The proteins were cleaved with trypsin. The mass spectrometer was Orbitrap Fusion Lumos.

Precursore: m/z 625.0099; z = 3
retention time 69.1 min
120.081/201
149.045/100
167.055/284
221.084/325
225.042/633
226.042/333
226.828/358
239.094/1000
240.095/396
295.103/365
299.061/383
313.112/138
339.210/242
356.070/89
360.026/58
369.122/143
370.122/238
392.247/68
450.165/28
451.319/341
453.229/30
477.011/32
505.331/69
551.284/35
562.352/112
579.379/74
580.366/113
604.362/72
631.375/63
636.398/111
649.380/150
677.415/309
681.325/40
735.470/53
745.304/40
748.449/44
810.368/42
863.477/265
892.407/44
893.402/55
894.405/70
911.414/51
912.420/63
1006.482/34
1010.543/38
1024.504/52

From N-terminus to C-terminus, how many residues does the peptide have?
12 residues.

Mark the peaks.
451.319: y1 +K[+304.2071], 580.366: y2 +E, 677.415: y3 +P, 339.210: y3++, 392.247: b1 +[+304.2071]-S, 505.331: b2 +I, 562.352: b3 +G, 649.380: b4 +S, 748.449: b5 +V, 863.477: b6 +D, 1010.543: b7 +F, 631.375: b4-H2O, 120.081: imm F

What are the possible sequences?
[+304.2071]-SIGSVDFADPEK[+304.2071] [firm, 99%]

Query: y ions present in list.
y1, y2 and y3.

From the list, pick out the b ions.
b1, b2, b3, b4, b5, b6 and b7.

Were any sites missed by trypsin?
Zero missed sites.